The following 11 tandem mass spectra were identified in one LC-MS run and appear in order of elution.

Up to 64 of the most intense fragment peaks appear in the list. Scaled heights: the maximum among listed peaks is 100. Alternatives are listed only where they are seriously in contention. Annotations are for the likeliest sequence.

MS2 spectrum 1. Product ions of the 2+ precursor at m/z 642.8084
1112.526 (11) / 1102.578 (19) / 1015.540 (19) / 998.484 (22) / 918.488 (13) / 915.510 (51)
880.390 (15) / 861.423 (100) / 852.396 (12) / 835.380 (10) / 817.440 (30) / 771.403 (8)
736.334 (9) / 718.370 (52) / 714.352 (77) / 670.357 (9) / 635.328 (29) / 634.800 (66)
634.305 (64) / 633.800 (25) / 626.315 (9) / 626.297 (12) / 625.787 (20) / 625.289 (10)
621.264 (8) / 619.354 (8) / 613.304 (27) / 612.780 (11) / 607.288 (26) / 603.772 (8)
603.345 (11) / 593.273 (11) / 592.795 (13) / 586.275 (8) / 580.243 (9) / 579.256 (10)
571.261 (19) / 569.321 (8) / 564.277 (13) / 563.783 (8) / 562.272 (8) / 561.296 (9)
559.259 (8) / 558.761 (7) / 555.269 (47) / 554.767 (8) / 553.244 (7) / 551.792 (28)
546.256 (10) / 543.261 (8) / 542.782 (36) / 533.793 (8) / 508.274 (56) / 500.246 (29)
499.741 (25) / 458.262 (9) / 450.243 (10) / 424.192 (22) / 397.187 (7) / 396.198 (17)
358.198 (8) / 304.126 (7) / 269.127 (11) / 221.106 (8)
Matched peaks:
- y3 +FQR, 450.243
- y4 +Y, 613.304
- y5 +T, 714.352
- y6 +F, 861.423
- y7 +H, 998.484
- y7++, 499.741
- y8++ +Q, 563.783
- y9++ +S, 607.288
- b4, 424.192
- b5 +F, 571.261
- b7 +TY, 835.380
- y8-H2O++, 554.767
- y8-NH3++, 555.269
- b3-H2O, 269.127
- b5-H2O, 553.244
- a4, 396.198
- p-H2O++, 633.800
- p-NH3++, 634.305
- y7++ iso1, 500.246
Assignment: ASQHFTYFQR
Assignment confidence: very high, 99%
Calculated monoisotopic mass: 1283.6047 Da
Intensity explained: 43%
Order not shown by the fragments: F8-R10

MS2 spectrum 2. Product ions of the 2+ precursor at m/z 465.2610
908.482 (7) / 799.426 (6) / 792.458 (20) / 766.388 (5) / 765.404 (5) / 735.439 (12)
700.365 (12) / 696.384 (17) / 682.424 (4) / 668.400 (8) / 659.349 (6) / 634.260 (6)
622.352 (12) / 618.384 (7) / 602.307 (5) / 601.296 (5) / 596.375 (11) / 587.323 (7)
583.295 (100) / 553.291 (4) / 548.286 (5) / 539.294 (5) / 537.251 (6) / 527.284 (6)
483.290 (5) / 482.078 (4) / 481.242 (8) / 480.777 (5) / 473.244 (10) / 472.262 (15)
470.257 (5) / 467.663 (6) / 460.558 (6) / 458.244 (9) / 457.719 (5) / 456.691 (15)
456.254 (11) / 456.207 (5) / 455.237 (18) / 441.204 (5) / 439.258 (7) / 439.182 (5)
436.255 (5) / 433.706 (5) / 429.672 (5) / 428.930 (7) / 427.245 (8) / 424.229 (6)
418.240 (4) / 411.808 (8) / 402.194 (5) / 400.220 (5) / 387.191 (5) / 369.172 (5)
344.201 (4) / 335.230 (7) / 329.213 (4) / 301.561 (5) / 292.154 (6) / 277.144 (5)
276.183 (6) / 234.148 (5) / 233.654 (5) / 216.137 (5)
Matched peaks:
- y2 +SK, 234.148
- y5 +FQI, 622.352
- y6 +I, 735.439
- y7 +G, 792.458
- b4, 455.237
- b5 +Q, 583.295
- b5++, 292.154
- b6 +I, 696.384
- y2-H2O, 216.137
- y3-H2O, 329.213
- b7-H2O, 765.404
- b7-NH3, 766.388
- a4, 427.245
- p-H2O++, 456.254
Assignment: HGIFQISK
Assignment confidence: very high, 99%
Calculated monoisotopic mass: 928.5131 Da
Intensity explained: 42%
Order not shown by the fragments: S7-K8

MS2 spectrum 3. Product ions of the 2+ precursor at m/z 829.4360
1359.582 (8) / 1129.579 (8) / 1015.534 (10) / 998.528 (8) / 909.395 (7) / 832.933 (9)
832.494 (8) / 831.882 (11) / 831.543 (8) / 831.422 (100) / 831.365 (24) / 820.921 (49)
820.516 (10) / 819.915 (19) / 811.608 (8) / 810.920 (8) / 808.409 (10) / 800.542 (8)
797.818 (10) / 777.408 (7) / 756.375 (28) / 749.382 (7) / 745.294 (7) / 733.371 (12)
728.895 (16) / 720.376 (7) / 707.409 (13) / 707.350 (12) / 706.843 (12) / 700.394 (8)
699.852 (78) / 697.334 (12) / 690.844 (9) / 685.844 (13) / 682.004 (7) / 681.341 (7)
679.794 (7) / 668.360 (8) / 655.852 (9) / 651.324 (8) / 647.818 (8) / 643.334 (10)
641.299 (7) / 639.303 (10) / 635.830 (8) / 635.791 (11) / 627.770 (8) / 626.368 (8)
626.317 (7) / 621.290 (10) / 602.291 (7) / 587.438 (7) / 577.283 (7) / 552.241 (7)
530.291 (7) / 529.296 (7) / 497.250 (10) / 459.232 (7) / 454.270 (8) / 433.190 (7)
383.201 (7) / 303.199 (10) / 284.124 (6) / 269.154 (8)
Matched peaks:
- y3 +GVK, 303.199
- y5 +PE, 529.296
- y6 +N, 643.334
- y12++, 700.394
- y13++ +G, 728.895
- b9, 1015.534
- b10 +N, 1129.579
- b13++ +PEG, 706.843
- b14++ +V, 756.375
- y6-NH3, 626.317
- y13-NH3++, 720.376
- p-NH3++, 820.921
- int PEG, 284.124
- b13++ iso1, 707.350
Assignment: NSGLYNPIRNPEGVK
Assignment confidence: very high, 99%
Calculated monoisotopic mass: 1656.8584 Da
Intensity explained: 24%
Order not shown by the fragments: N1-S2, L4-R9, P11-E12

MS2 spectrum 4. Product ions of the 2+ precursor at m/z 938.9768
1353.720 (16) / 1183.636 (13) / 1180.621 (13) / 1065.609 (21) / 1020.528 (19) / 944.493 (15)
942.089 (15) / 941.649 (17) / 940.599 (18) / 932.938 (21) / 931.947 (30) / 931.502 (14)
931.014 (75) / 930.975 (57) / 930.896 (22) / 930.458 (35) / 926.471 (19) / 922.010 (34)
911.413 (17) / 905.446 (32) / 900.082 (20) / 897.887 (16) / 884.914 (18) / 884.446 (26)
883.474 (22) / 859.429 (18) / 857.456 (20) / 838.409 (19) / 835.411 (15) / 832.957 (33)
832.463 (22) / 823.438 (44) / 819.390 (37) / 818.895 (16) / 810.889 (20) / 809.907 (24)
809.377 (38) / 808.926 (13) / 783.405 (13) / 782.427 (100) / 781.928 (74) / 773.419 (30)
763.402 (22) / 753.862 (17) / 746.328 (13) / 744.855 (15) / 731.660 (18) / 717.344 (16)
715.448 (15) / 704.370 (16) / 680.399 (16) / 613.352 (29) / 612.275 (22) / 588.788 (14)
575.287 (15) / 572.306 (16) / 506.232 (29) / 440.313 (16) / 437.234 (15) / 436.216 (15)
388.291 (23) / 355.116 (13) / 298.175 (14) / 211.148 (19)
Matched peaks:
- y4, 506.232
- y8, 905.446
- y10++ +MI, 575.287
- y13++ +LED, 753.862
- b5, 613.352
- y13-H2O++, 744.855
- y14-H2O++, 809.377
- p-NH3++, 930.458
Assignment: LKELEDMIAAKEEAMR
Assignment confidence: high, 90%
Calculated monoisotopic mass: 1875.9434 Da
Intensity explained: 14%
Order not shown by the fragments: L1-E3, L4-E5, M7-I8, A9-E12, E13-R16

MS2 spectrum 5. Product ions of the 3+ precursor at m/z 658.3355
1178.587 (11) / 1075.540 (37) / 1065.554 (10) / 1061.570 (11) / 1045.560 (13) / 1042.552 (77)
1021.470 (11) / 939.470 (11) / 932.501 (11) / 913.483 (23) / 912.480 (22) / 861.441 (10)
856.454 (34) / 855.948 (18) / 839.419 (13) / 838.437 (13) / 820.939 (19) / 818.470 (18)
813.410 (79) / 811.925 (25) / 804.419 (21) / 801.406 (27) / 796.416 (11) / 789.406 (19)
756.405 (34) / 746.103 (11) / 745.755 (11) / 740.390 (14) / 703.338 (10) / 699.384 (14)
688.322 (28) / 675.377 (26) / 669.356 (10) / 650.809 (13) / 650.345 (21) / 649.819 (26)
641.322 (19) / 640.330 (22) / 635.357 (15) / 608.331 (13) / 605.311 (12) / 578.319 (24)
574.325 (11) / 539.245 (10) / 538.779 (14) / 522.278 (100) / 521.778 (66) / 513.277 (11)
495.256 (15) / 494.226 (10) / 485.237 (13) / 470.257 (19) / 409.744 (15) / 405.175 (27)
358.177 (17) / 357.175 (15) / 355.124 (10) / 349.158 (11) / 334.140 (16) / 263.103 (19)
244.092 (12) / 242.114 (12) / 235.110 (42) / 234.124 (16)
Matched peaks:
- y6, 789.406
- y9 +PGV, 1042.552
- y9++, 521.778
- y10++ +L, 578.319
- y12++ +EL, 699.384
- y13++ +N, 756.405
- y15++ +AQ, 855.948
- b2 +DF, 263.103
- b3 +A, 334.140
- y14-NH3++, 811.925
- a2, 235.110
- int NEL, 357.175
- int NELL, 470.257
- int QNEL, 485.237
- y15++ iso1, 856.454
Assignment: DFAQNELLPGVIERDEK
Assignment confidence: high, 90%
Calculated monoisotopic mass: 1971.9902 Da
Intensity explained: 32%
Order not shown by the fragments: D1-F2, E6-L7, P9-V11, I12-K17
Further peaks fit a co-eluting peptide: KSTAGGGEIIENPILSNFK (3+), giving y4 495.256, b8 688.322, b9 801.406, y7 818.470

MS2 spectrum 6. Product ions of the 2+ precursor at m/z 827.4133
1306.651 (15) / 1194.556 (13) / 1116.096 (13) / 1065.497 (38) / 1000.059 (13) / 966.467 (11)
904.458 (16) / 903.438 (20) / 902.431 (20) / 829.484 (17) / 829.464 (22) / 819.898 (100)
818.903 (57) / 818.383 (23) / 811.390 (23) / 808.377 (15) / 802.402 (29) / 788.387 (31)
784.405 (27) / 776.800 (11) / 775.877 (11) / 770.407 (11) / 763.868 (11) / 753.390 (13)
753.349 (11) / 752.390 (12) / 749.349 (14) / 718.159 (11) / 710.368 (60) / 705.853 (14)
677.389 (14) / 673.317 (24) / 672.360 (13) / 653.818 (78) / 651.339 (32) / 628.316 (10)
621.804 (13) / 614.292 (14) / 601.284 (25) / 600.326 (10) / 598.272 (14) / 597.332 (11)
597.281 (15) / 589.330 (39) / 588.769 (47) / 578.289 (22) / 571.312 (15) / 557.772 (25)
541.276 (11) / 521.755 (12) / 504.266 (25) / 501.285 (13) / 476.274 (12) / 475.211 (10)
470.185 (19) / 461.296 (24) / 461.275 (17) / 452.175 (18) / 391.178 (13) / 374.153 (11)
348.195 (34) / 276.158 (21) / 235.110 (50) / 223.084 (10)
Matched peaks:
- y2 +EK, 276.158
- y3 +D, 391.178
- y4 +L, 504.266
- y5 +F, 651.339
- y6 +H, 788.387
- y7 +N, 902.431
- y8 +Y, 1065.497
- y9++ +Q, 597.281
- y10 +L, 1306.651
- y10++, 653.818
- y11++ +L, 710.368
- b2 +SF, 235.110
- b3 +L, 348.195
- b4 +L, 461.275
- b5 +Q, 589.330
- b6 +Y, 752.390
- y3-NH3, 374.153
- y9-NH3++, 588.769
- p-NH3++, 818.903
- y7 iso1, 903.438
Assignment: SFLLQYNHFLDEK
Assignment confidence: very high, 99%
Calculated monoisotopic mass: 1652.8199 Da
Intensity explained: 45%
Order not shown by the fragments: S1-F2, E12-K13

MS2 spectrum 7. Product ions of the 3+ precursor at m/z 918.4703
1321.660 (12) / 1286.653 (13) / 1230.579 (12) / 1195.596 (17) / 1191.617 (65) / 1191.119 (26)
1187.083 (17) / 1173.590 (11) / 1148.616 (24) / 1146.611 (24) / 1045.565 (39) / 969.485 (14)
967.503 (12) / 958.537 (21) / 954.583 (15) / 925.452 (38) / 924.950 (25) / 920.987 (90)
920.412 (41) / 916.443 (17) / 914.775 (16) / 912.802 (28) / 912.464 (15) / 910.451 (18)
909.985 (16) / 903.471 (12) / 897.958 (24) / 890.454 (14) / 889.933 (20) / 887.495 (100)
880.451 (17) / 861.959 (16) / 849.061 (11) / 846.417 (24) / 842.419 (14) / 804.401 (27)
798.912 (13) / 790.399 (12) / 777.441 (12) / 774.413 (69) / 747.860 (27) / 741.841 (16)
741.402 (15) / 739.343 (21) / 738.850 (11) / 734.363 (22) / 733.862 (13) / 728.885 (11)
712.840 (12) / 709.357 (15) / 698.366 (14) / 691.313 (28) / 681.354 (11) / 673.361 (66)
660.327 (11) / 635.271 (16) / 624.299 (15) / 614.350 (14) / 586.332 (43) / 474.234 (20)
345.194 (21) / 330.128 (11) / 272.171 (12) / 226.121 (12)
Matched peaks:
- y5, 586.332
- y6 +S, 673.361
- y7 +T, 774.413
- y8 +L, 887.495
- y9 +A, 958.537
- y10 +S, 1045.565
- y11 +T, 1146.611
- y22++, 1191.119
- b5, 474.234
- b9, 920.412
- b13++, 691.313
- b14++ +I, 747.860
- b15++ +I, 804.401
- b14-H2O++, 738.850
- b14-NH3++, 739.343
- b16-NH3++, 846.417
- b17-NH3++, 889.933
- b18-H2O++, 924.950
- b18-NH3++, 925.452
- p-H2O+++, 912.464
- p-NH3+++, 912.802
- y22++ iso1, 1191.617
Assignment: IAGMTTDTEFKADIITSALTSPWGVK
Assignment confidence: high, 90%
Calculated monoisotopic mass: 2752.3993 Da
Intensity explained: 53%
Order not shown by the fragments: I1-M4, T6-E9, F10-D13, P22-K26

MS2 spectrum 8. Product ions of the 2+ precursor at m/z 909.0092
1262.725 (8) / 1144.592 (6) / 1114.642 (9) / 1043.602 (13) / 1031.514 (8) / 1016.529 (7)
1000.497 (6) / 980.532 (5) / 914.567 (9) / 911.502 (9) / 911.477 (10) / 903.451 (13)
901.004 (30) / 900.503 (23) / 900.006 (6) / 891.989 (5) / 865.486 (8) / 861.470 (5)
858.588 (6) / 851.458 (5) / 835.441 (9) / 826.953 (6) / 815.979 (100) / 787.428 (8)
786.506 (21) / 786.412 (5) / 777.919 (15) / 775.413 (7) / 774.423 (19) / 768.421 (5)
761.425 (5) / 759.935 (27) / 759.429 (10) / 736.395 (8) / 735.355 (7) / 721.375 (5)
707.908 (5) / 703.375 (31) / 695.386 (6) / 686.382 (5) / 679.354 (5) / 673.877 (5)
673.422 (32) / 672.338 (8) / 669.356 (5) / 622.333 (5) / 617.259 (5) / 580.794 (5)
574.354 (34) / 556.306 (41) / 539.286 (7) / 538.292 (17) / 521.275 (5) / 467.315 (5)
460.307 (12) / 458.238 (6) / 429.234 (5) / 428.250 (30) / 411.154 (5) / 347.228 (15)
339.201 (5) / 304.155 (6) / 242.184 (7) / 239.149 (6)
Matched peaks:
- y3 +TVK, 347.228
- y4 +L, 460.307
- y5 +N, 574.354
- y6 +V, 673.422
- y7 +L, 786.506
- y8 +Q, 914.567
- y9 +E, 1043.602
- y10 +A, 1114.642
- y12++ +QF, 695.386
- y13++ +K, 759.429
- y14++ +L, 815.979
- b4, 428.250
- b5 +Q, 556.306
- b6 +F, 703.375
- b7 +A, 774.423
- b8 +E, 903.451
- b9 +Q, 1031.514
- b10 +L, 1144.592
- b11++ +V, 622.333
- b12++ +N, 679.354
- b14++ +LT, 786.412
- y12-H2O++, 686.382
- b5-H2O, 538.292
- b5-NH3, 539.286
- b14-NH3++, 777.919
- b15-H2O++, 826.953
- p-H2O++, 900.006
- p-NH3++, 900.503
- int LK, 242.184
- p-NH3++ iso1, 901.004
Assignment: ADLKQFAEQLVNLTVK
Assignment confidence: very high, 99%
Calculated monoisotopic mass: 1816.0094 Da
Intensity explained: 70%
Order not shown by the fragments: A1-D2, V15-K16

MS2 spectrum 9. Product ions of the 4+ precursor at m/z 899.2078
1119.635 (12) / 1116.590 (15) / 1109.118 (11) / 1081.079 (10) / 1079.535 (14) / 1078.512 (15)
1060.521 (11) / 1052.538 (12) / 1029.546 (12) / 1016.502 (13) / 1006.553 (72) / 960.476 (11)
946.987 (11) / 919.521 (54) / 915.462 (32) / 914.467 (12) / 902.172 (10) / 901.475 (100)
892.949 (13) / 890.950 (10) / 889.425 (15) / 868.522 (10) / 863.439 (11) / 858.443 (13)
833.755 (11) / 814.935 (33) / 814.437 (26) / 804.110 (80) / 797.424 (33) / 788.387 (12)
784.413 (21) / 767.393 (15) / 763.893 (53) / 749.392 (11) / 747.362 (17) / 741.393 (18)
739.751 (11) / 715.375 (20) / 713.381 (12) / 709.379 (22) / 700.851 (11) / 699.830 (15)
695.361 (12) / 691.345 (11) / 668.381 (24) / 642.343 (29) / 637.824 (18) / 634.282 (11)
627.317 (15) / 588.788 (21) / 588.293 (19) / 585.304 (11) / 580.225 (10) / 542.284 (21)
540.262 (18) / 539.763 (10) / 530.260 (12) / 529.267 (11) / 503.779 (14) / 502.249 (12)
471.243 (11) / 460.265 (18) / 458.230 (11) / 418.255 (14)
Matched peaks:
- y6, 709.379
- y8 +PL, 919.521
- y8++, 460.265
- y9 +S, 1006.553
- y9++, 503.779
- y10 +L, 1119.635
- y14++, 814.437
- b6, 642.343
- b7 +A, 713.381
- b8 +A, 784.413
- b9 +M, 915.462
- b10 +Y, 1078.512
- b7-H2O, 695.361
- b8-NH3, 767.393
- b10-H2O, 1060.521
- y14++ iso1, 814.935
Assignment: ITEANIAAMYPVIADEYTPFYTLSPLQASYIK
Assignment confidence: high, 90%
Calculated monoisotopic mass: 3592.8051 Da
Intensity explained: 32%
Order not shown by the fragments: I1-I6, P11-T18, P19-T22, P25-L26, Q27-K32

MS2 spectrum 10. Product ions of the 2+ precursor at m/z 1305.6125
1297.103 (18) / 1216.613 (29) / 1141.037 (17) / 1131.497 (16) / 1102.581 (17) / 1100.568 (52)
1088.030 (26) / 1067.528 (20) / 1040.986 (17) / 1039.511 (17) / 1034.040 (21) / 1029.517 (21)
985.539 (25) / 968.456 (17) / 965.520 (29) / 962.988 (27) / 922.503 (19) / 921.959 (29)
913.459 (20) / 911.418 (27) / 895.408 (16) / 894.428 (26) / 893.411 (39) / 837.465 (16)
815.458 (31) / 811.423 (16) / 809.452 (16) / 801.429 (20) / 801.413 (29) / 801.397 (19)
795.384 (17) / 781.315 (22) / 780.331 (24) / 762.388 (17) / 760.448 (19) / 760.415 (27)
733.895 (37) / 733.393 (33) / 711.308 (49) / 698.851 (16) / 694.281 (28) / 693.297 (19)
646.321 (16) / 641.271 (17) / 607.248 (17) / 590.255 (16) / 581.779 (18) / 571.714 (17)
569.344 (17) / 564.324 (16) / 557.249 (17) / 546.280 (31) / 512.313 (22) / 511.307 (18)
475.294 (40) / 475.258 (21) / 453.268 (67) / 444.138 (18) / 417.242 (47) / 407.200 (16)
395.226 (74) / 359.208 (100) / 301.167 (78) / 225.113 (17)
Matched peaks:
- y4, 475.258
- y5 +A, 546.280
- y7 +TI, 760.415
- y10 +PGW, 1100.568
- y19++, 1067.528
- y20++ +F, 1141.037
- b6, 711.308
- b8 +SL, 911.418
- b9 +G, 968.456
- b10 +Y, 1131.497
- b6-H2O, 693.297
- b6-NH3, 694.281
- b7-H2O, 780.331
- b7-NH3, 781.315
- b8-H2O, 893.411
- p-NH3++, 1297.103
Assignment: NNTFYASLGYYTDPGWTIADNVK
Assignment confidence: high, 90%
Calculated monoisotopic mass: 2609.2074 Da
Intensity explained: 25%
Order not shown by the fragments: N1-T3, Y5-A6, S7-L8, Y11-D13, P14-W16, T17-I18, D20-K23

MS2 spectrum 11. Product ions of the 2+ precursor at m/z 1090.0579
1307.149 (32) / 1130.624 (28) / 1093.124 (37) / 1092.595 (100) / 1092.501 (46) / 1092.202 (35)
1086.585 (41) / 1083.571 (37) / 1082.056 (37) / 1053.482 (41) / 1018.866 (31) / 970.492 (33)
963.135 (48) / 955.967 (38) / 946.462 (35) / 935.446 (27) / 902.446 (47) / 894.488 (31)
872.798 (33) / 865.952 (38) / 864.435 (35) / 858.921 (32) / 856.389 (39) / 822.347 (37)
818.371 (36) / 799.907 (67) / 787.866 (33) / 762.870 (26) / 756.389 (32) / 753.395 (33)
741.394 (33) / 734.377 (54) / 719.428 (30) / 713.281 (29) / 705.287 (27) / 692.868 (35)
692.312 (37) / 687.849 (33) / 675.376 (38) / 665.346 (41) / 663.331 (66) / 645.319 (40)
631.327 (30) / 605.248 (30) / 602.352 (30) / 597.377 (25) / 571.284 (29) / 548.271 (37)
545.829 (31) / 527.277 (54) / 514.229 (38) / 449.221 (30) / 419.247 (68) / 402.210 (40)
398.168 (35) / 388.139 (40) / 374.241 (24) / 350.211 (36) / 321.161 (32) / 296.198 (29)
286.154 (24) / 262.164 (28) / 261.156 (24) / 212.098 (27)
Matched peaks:
- y2 +NK, 261.156
- y3 +I, 374.241
- y5 +DI, 602.352
- b6, 663.331
- b7 +A, 734.377
- y17-H2O++, 946.462
- b6-H2O, 645.319
Assignment: VGITYEAEAENITSVDIINK
Assignment confidence: high, 90%
Calculated monoisotopic mass: 2178.1056 Da
Intensity explained: 12%
Order not shown by the fragments: V1-E6, E8-V15, D16-I17, N19-K20

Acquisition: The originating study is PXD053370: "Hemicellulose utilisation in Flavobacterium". The specimen is from Flavobacterium sp. F52. Conditions of this sample: strain: DSM2064 (UW101); material: whole cells; medium: minimal A medium with glucose. enzyme=trypsin. The spectra were recorded on Orbitrap Fusion.